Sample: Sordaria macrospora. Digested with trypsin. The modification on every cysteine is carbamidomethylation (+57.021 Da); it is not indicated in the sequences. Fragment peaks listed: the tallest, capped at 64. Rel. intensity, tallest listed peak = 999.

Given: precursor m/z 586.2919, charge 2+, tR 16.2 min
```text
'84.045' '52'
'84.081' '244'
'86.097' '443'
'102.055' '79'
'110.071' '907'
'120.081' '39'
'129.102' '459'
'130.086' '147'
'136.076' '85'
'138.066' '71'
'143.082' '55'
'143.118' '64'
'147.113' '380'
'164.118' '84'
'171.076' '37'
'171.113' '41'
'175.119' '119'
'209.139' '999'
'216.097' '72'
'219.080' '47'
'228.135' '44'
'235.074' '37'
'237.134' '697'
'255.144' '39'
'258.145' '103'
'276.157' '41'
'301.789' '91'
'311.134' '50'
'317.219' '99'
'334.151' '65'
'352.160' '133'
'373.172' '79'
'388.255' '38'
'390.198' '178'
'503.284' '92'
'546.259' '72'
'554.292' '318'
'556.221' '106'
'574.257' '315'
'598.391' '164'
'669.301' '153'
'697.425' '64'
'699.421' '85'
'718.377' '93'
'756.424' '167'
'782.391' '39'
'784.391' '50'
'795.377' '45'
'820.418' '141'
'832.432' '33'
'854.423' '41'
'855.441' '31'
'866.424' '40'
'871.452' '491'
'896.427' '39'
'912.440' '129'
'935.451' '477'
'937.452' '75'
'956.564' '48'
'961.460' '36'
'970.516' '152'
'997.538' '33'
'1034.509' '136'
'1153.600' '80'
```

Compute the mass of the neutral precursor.
A neutral mass of 1170.569 Da follows from (m/z − 1.00728) × 2.

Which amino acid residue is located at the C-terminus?
The residue is lysine (K).

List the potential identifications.
HVN[Deamidated]GM[Oxidation]LLNEK (confident)

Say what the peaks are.
84.045: immonium E-H2O | 84.081: immonium K-NH3 | 86.097: immonium L/I | 102.055: immonium E | 110.071: immonium H | 129.102: y1-H2O | 130.086: y1-NH3 | 147.113: y1 | 209.139: a2 | 228.135: internal-LN | 237.134: b2 | 258.145: y2-H2O | 276.157: y2 | 334.151: b3-H2O | 352.160: b3 | 373.172: y3-NH3 | 390.198: y3 | 503.284: y4 | 554.292: precursor-CH4SO 2+ | 556.221: b5 | 669.301: b6 | 756.424: y7-CH4SO | 782.391: b7 | 820.418: y7 | 832.432: b8-CH4SO | 871.452: y8-CH4SO | 896.427: b8 | 935.451: y8 | 970.516: y9-CH4SO | 1034.509: y9

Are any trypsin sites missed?
No.

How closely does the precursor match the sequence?
The calculated m/z is 586.2924, so the error is -0.9 ppm.